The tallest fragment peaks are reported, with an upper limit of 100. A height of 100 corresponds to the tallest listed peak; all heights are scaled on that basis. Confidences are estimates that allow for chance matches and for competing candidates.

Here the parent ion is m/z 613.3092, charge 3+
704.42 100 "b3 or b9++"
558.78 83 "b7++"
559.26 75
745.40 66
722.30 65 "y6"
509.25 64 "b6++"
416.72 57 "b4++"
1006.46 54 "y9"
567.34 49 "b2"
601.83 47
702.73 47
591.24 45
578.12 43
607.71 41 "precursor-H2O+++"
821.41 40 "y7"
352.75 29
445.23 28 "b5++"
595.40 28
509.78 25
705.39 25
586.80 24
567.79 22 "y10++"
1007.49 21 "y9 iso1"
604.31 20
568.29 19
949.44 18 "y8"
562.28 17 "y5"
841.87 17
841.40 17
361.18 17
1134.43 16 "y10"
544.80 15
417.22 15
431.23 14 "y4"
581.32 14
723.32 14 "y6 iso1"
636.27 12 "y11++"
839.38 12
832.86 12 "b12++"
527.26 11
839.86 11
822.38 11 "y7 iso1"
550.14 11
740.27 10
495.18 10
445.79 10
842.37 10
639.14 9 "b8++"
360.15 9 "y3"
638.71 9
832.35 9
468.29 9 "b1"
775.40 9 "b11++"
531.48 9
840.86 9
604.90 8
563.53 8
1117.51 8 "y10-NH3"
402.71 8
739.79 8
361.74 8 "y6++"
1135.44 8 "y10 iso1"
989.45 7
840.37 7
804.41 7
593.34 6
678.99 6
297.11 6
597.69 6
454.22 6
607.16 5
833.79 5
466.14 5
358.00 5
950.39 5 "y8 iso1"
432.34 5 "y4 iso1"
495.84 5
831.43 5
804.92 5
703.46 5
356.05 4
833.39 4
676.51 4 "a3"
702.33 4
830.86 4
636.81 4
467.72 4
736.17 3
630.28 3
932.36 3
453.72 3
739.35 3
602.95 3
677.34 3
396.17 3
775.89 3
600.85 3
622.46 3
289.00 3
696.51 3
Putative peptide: [TMTpro]-YVHQGQVC[Carbamidomethyl]MAANR
P(correct): 99%
Modified residues: a TMTpro tag on the N-terminus and carbamidomethylation on C8 | Mass error: +0.5 ppm | Explained intensity: 47% | Bond coverage: 12 of 12 | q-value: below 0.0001 | Organism: Streptomyces formicae | Order taken from the database: none

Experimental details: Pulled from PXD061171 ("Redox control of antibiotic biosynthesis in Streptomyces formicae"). The material is from Streptomyces formicae. Sample conditions: material: whole-cell biomass; medium: SFM agar; time: 5 days growth. Protease: trypsin. These are CID spectra acquired on Orbitrap Eclipse. MS2 resolution: low (0.5 m/z tolerance).